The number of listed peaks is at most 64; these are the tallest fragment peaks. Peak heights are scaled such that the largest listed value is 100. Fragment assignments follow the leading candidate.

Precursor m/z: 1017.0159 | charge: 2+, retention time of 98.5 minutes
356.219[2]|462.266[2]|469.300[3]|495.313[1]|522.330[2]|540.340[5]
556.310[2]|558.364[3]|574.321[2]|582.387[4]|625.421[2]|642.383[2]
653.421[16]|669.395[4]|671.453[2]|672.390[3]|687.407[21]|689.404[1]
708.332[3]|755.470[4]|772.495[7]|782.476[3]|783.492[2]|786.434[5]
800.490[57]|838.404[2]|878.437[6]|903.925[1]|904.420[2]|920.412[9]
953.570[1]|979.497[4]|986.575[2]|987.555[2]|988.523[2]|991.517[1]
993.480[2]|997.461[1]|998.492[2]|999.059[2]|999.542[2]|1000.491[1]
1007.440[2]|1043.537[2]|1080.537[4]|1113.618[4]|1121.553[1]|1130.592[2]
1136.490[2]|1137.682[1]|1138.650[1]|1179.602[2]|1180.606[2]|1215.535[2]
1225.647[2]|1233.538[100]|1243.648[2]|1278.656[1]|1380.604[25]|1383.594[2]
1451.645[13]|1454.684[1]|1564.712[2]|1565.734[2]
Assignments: {"y4+": 462.266, "y6+": 708.332, "y8+": 920.412, "y9+": 1007.440, "y10+": 1136.490, "y11+": 1233.538, "y12+": 1380.604, "y13+": 1451.645, "y16++": 903.925, "b4+": 469.300, "b5+": 582.387, "b6+": 653.421, "b7+": 800.490, "b10+": 1113.618, "y11-H2O+": 1215.535, "b7-H2O+": 782.476, "a7+": 772.495, "LLE internal": 356.219, "y16++ 13C": 904.420}
Peptide matches:
1) LLLEIAFPESPDMDSLSR, 99%
Calculated mass: 2032.0187 Da
Precursor error: -0.7 ppm
Explained intensity: 68%
Bond coverage: 10 of 17
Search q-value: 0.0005
Precursor neutral mass: 2032.017 Da
Residues the ladder does not order: L3-E4, P11-D12, M13-D14, S15-R18

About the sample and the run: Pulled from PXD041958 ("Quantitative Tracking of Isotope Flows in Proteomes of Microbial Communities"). Protein cleavage by trypsin. The spectra come from LTQ Orbitrap Velos, and fragmentation was by CID.